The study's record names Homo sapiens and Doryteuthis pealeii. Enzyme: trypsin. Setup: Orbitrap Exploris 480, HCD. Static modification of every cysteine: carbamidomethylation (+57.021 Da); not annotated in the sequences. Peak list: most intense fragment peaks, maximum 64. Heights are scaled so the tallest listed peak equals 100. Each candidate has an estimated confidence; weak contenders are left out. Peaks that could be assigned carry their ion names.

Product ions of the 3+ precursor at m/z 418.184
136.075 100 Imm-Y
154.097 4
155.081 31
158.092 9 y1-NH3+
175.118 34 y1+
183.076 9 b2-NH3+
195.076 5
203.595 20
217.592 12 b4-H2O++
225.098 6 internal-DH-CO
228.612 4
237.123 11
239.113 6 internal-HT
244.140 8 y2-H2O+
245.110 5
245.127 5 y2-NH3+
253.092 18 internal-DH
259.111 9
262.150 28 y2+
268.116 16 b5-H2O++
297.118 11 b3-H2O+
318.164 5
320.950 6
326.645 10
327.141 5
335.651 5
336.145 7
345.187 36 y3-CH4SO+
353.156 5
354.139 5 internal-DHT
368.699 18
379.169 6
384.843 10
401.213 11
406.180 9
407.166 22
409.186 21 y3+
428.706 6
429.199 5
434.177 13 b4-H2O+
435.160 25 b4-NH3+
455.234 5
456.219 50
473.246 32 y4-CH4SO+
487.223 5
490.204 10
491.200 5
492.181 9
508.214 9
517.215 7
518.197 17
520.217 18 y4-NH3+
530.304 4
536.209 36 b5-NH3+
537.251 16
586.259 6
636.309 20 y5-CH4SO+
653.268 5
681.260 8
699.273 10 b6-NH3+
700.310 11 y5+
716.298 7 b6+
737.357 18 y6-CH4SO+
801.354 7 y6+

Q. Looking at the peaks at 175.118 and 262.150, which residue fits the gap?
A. The spacing comes out at 87.032. That corresponds to serine (S), residue mass 87.032.

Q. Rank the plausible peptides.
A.
- QADHTYQM(ox)SR 99%

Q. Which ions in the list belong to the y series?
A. y1, y2, y3, y5 and y6.